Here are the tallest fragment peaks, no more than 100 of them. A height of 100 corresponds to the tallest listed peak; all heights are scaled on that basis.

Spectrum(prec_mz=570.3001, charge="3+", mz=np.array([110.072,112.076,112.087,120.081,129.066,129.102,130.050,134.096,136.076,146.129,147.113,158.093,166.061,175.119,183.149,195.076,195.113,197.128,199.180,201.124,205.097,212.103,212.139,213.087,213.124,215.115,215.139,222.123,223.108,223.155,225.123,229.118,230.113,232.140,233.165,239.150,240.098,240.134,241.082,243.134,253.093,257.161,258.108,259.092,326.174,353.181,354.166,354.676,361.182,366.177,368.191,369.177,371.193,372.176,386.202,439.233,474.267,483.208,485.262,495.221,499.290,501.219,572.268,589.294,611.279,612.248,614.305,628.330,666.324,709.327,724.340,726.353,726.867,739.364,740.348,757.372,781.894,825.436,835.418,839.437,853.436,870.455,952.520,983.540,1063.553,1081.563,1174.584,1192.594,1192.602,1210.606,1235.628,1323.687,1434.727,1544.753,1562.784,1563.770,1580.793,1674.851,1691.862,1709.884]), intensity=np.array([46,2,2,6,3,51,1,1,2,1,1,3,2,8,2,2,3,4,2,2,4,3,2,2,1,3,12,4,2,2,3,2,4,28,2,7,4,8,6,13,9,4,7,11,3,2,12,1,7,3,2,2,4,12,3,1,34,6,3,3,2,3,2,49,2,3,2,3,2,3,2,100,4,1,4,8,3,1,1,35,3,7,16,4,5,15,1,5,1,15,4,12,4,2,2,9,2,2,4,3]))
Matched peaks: y1 +R 175.119, y2 +G 232.140, y3 +E 361.182, y4 +L 474.267, y5 +D 589.294, y6 +H 726.353, y7 +L 839.437, y8 +L 952.520, y9 +E 1081.563, y10 +E 1210.606, y11 +L 1323.687, y12(2+) +E 726.867, y13 +Q 1580.793, b2 +KQ 257.161, b3 +E 386.202, b4 +L 499.290, b5 +E 628.330, b6 +E 757.372, b7 +L 870.455, b8 +L 983.540, b10 +HD 1235.628, y1-NH3 158.093, y2-NH3 215.115, y5-NH3 572.268, y6-NH3 709.327, y6-H2O(2+) 354.676, y9-H2O 1063.553, y10-H2O 1192.594, y12-H2O 1434.727, y13-H2O 1562.784, y13-NH3 1563.770, y13-H2O(2+) 781.894, b2-H2O 239.150, b2-NH3 240.134, b2-H2O(2+) 120.081, b3-H2O 368.191, b3-NH3 369.177, b6-H2O 739.364, b6-NH3 740.348, b7-NH3 853.436, internal DL-CO 201.124, internal EL-CO 215.139, internal EL-H2O 225.123, internal DL 229.118, internal QE-CO 230.113, internal QE-H2O 240.098, internal EE-H2O 241.082, internal EL 243.134, internal HD 253.093, internal QE 258.108, internal EE 259.092, internal QEL-H2O 353.181, internal ELE-H2O 354.166, internal LHD 366.177, internal QEL 371.193, internal ELE 372.176, internal LEEL 485.262, internal HDLE 495.221, internal ELEE 501.219, imm H 110.072, imm R-NH3 112.087
Ranking:
* KQELEELLHDLEGR (0.99)
Calculated monoisotopic mass: 1707.8792 Da | Matched intensity: 81% | Bond coverage: 13 of 13 | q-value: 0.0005 | Precursor neutral mass: 1707.878 Da

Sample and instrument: The study covers Spodoptera frugiperda and Trichoplusia ni. Experimental condition: strain: Sf21; material: cells; extract: tryptic peptides, high pH reversed-phase prefractionated; method: MaxQuant Andromeda peak list, HCD FTMS. Digestion protease: trypsin. Fragments with a clear isotope pattern were recalculated as singly charged ions.